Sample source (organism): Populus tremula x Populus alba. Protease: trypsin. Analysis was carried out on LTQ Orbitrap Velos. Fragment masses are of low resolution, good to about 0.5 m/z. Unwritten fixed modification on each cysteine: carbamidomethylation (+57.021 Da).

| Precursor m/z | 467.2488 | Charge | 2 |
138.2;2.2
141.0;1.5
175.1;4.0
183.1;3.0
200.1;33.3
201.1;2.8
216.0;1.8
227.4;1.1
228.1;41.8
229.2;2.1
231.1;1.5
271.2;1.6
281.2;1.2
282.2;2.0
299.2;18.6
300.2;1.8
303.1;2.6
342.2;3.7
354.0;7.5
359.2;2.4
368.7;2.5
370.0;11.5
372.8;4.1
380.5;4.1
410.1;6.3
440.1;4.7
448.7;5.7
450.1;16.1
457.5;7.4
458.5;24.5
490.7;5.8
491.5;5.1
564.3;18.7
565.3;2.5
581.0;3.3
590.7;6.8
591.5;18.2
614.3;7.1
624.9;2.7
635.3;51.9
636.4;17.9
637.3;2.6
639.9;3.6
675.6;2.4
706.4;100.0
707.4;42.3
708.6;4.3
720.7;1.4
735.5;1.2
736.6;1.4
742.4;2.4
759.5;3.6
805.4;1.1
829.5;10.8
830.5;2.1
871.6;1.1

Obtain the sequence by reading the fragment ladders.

With a charge of 2+, the precursor at m/z 467.2488 amounts to 932.483 Da as a neutral molecule.

Reading the y ions from the C-terminus, with water plus a proton (19.018) as the start:
y1 175.1: +156.1 = R
y2 303.1: +128.0 = K/Q
y3 450.1: +147.0 = F
y4 564.3: +114.2 = N
y5 635.3: +71.0 = A
y6 706.4: +71.1 = A
From the final y ion to the full peptide (MH+): 227.1 = a gap that may be A + R, or K/Q + V, or L/I + N (this step gives no order)

In the b series, reading runs from the N-terminus and begins at a proton (1.007):
b2 228.1: +227.1 = a gap that may be A + R, or K/Q + V, or L/I + N (this step gives no order)
b3 299.2: +71.1 = A
b(n) 759.5: +460.3 = a stretch that the mass alone does not identify
From the last b ion to the whole peptide (MH+, less water): 156.0 = R

Sequence with mass gaps: [227.1 Da]AANF(K/Q)R.

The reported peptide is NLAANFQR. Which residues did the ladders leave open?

Gap 227.1 -> NL (227.127)
Whole peptide: calculated 932.483 Da, measured 932.483.

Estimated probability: 0.99
Fragment assignments: y1 = 175.1, a2 = 200.1, b2 = 228.1, a3 = 271.2, b3-NH3 = 282.2, b3 = 299.2, y2 = 303.1, a4 = 342.2, y3 = 450.1, precursor-H2O^2+ = 458.5, y4 = 564.3, y4 M+1 = 565.3, b6-NH3 = 614.3, y5 = 635.3, y5 M+1 = 636.4, y6 = 706.4, y6 M+1 = 707.4, b7-NH3 = 742.4, b7 = 759.5